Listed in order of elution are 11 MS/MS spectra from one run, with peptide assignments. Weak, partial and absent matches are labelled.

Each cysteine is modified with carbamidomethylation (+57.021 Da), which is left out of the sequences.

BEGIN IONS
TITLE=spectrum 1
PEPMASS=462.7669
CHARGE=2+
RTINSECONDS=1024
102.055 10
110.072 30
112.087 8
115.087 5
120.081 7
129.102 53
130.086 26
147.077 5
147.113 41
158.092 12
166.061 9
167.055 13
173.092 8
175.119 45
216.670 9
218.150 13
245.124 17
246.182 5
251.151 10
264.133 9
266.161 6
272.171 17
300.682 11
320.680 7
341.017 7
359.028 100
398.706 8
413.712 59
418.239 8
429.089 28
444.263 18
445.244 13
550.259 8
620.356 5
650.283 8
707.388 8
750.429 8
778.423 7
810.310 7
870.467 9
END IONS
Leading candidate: RPTPPASAK (highly likely)
Annotated peaks:
ion	m/z
y1	147.113
y2	218.150
b6	620.356
b7	707.388
b8	778.423
y1-H2O	129.102
y1-NH3	130.086
y8-H2O	750.429
imm. R-NH3	112.087

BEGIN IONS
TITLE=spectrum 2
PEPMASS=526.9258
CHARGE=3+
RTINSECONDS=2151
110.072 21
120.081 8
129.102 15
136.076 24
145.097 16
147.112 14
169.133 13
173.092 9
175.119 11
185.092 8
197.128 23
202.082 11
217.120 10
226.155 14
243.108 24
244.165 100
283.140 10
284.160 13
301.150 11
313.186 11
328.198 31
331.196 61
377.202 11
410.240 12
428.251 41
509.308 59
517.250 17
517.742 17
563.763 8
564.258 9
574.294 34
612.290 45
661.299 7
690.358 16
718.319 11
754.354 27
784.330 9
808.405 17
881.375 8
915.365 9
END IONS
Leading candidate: AGGGIPGSSSPHPGTGSR (highly likely)
Annotated peaks:
ion	m/z
y1	175.119
y6	574.294
y8	808.405
y12^2+	563.763
y13^2+	612.290
b4	243.108
imm. H	110.072

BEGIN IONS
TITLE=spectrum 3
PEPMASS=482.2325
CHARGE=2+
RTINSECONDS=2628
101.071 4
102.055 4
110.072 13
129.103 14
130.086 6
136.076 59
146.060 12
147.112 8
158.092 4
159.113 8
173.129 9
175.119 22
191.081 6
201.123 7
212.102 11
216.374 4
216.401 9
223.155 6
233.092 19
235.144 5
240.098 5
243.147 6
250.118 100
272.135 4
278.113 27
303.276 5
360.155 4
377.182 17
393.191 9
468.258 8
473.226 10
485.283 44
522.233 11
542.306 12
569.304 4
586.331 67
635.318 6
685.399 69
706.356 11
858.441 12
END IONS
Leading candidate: QEALEMSR (highly likely)
Annotated peaks:
ion	m/z
y1	175.119
y3	393.191
y4	522.233
y5	635.318
y6	706.356
y1-NH3	158.092
b2-H2O	240.098
a1	101.071
p-H2O^2+	473.226
imm. E	102.055
Probably co-isolated: NYVTPVNR (2+, m/z 481.76): b2 278.113, b3 377.182, y4 485.283, y5 586.331, y6 685.399

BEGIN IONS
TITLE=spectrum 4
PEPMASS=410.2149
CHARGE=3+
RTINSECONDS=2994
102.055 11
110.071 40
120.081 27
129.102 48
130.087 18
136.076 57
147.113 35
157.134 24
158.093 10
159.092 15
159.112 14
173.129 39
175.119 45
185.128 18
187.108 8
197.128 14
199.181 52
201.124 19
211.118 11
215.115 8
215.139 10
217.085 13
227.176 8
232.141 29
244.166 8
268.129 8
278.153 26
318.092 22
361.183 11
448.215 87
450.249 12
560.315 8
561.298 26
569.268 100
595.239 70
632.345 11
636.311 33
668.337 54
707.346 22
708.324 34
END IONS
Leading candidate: ARPEDVISEGR (almost certain)
Annotated peaks:
ion	m/z
y1	175.119
y2	232.141
y3	361.183
y4	448.215
y5	561.298
b5	569.268
b6	668.337
y1-NH3	158.093
y2-NH3	215.115
b2-NH3	211.118
imm. E	102.055

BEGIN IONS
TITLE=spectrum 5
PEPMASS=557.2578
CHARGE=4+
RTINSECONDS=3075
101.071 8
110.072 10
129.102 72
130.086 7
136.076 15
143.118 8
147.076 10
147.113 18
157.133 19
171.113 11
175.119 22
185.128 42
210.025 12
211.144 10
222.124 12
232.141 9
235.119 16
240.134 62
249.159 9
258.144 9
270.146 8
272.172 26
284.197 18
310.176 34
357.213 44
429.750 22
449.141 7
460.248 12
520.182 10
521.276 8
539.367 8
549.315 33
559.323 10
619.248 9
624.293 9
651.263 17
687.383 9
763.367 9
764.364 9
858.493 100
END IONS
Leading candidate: HPSQQDTRPAEQSLDMEEK (highly likely)
Annotated peaks:
ion	m/z
y1	147.113
y5	651.263
b2	235.119
b11^2+	624.293
y1-H2O	129.102
y1-NH3	130.086
y2-H2O	258.144
imm. Q	101.071
imm. H	110.072

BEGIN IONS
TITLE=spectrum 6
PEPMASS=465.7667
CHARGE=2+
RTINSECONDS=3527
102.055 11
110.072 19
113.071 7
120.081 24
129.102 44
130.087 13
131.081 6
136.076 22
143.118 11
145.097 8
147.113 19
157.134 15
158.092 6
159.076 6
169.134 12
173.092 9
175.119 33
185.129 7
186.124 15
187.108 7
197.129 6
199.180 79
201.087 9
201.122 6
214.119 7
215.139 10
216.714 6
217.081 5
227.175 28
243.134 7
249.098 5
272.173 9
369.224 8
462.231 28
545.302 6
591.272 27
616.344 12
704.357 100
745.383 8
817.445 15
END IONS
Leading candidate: IILEGTER (almost certain)
Annotated peaks:
ion	m/z
y1	175.119
y4	462.231
y5	591.272
y6	704.357
y7	817.445
b2	227.175
y1-NH3	158.092
a2	199.180
int. GT-CO	131.081
int. GT	159.076
int. LE-CO	215.139
int. LE	243.134
imm. E	102.055

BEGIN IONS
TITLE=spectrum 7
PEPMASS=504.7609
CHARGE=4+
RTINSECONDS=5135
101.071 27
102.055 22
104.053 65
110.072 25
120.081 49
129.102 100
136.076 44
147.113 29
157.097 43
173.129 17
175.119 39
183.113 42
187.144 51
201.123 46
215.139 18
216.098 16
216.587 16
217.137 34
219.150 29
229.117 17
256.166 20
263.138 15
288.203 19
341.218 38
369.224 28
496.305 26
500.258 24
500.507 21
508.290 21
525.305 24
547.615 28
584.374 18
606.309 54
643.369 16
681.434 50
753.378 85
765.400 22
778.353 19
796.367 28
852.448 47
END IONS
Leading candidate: QVMQDELDRKEEQVLR (highly likely)
Annotated peaks:
ion	m/z
y1	175.119
y2	288.203
y10^2+	643.369
y12^2+	765.400
a1	101.071
p-H2O^4+	500.258
p-NH3^4+	500.507
imm. E	102.055
imm. M	104.053
Probably co-isolated: GVVFDVTSGK (2+, m/z 504.77): y1 147.113, b2 157.097, b3 256.166, y6 606.309, y7 753.378, y8 852.448

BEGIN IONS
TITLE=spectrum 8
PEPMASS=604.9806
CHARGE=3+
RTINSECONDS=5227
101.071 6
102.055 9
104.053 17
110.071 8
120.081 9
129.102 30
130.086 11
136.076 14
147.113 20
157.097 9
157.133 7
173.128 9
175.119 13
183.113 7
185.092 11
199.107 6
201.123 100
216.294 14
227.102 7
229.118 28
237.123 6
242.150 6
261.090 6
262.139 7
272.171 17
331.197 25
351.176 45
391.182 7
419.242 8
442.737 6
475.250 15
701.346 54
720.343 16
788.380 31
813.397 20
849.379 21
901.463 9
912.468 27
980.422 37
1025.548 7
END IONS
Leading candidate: SPEKIEEVLSPEGSPSK (almost certain)
Annotated peaks:
ion	m/z
y1	147.113
y3	331.197
y5	475.250
y7	701.346
y7^2+	351.176
y8	788.380
y9	901.463
b2	185.092
b7	813.397
b8	912.468
b9	1025.548
y1-H2O	129.102
y1-NH3	130.086
a2	157.097
int. LS-CO	173.128
int. LS-H2O	183.113
int. PE-CO	199.107
int. LS	201.123
int. PE	227.102
imm. E	102.055
Probably co-isolated: DIMEDTIEDK (2+, m/z 604.77): b2 229.118, y2 262.139, y3 391.182, y6 720.343, y7 849.379, y8 980.422

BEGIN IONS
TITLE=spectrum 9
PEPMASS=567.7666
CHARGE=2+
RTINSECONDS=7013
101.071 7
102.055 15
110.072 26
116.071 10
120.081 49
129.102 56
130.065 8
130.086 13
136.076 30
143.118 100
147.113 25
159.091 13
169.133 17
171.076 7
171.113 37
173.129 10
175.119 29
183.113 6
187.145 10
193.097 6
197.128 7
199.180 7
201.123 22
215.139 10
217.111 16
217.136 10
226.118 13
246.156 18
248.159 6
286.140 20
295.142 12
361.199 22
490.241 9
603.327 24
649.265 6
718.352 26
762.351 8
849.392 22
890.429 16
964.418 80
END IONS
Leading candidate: AVDMDLEWR (almost certain)
Annotated peaks:
ion	m/z
y1	175.119
y2	361.199
y3	490.241
y4	603.327
y5	718.352
y6	849.392
y7	964.418
b2	171.113
b3	286.140
a2	143.118
imm. E	102.055
imm. W	159.091

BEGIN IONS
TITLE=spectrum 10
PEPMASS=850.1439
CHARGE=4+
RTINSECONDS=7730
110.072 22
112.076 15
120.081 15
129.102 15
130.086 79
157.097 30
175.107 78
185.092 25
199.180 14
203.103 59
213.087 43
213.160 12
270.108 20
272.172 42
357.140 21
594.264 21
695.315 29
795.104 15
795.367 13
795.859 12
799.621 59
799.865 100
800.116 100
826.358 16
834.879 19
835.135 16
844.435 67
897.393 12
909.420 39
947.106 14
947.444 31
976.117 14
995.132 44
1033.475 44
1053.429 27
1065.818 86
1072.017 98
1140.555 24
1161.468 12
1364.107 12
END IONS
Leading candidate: TTPDGSIGEMEHPENDLRPLPDVAMTGTCTR (highly likely)
Annotated peaks:
ion	m/z
y5	594.264
y6	695.315
y7	826.358
y8	897.393
y15^2+	844.435
y19^2+	1072.017
y20^2+	1140.555
y24^3+	909.420
y25^3+	947.106
y26^3+	976.117
y27^3+	995.132
y28^3+	1033.475
y29^3+	1065.818
y29^4+	799.621
b2	203.103
b2-H2O	185.092
a2	175.107
int. PD	213.087
int. PDG	270.108
int. PDGS	357.140
imm. H	110.072
y29^4+ M+1	799.865
y29^4+ M+2	800.116
y25^3+ M+1	947.444

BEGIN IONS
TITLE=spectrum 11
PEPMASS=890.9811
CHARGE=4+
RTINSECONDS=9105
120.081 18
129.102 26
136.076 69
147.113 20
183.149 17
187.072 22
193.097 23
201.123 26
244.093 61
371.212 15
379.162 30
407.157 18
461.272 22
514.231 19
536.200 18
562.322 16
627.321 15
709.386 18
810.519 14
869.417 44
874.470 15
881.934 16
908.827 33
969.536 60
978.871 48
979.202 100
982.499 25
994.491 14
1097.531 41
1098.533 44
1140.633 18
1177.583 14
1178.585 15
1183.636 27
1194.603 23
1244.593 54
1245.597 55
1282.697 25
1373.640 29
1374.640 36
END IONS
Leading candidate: DLGPMIPLPVKDQDHTVPEPLKNESPVISAPVK (about even)
Annotated peaks:
ion	m/z
y1	147.113
y8	810.519
y11	1140.633
y13^3+	461.272
y25^3+	908.827
y27^3+	978.871
b5	514.231
b6	627.321
y1-H2O	129.102
a2	201.123
y27^3+ M+1	979.202
Probably co-isolated: DAGYEFDICFTSVQK (2+, m/z 890.40): b2 187.072, b3 244.093, b4 407.157, b5 536.200, y5 562.322, y6 709.386, y7 869.417, y8 982.499, y9 1097.531, y11 1373.640

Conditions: Species of origin: Homo sapiens. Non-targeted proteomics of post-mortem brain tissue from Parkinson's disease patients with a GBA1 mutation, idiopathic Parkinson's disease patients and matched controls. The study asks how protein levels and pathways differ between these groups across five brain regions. Tissue lysed in 5% SDS, S-Trap digestion with trypsin, nanoUPLC C18 (T3 HSS) 150 min gradient, Q Exactive HFX, data-dependent acquisition Top20. Recorded for this sample: material: brain tissue; clinical group: idiopathic Parkinson's disease. Digest: trypsin. Precursor fragmentation: HCD.